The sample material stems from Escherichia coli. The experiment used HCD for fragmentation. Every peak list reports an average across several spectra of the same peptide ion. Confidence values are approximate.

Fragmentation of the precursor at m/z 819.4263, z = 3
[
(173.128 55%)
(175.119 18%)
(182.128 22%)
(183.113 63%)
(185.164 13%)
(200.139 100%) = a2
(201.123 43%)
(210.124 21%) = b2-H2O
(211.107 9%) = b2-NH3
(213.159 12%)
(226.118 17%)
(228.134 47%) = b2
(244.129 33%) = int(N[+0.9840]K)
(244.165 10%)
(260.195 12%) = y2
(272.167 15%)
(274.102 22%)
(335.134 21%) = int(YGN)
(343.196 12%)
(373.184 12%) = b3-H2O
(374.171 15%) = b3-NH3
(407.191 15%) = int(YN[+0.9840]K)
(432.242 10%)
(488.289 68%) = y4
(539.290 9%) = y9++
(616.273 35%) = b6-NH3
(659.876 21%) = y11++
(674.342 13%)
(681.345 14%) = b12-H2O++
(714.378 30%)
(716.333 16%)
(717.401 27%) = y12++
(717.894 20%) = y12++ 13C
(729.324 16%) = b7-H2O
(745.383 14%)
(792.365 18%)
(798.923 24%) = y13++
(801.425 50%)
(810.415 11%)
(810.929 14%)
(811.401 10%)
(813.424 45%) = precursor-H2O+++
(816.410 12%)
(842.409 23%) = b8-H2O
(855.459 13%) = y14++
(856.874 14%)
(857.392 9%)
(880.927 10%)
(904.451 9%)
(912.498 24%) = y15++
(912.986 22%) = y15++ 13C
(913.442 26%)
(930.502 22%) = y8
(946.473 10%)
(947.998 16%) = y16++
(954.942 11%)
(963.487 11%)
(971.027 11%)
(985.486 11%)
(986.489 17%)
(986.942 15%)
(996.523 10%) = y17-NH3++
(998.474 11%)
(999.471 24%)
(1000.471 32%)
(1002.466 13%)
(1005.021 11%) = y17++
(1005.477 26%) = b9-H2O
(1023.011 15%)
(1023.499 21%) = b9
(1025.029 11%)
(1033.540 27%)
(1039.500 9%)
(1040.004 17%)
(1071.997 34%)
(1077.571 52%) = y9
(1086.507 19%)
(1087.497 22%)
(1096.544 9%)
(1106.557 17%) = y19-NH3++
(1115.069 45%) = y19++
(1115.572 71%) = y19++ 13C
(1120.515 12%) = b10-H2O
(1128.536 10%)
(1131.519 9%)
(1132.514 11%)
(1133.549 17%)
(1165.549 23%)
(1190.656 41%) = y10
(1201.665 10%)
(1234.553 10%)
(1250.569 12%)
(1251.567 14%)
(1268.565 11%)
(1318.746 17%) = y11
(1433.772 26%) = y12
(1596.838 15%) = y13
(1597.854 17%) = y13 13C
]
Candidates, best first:
1) QVYGNANLYN[+0.9840]KIFEANKPMLK (prob. 0.99)
Modified residues: deamidation on N10
Chemical formula: C112H174N28O32S
Monoisotopic mass: 2455.2570 Da
Share of listed intensity explained: 51%
Source protein: Potassium binding protein Kbp (kbp, P0ADE6)
Position in protein: 113-133
Taxon: Escherichia coli
Stretches of unproven order: Q1-V2, Y3-G4, E14-K17, P18-M19, L20-K21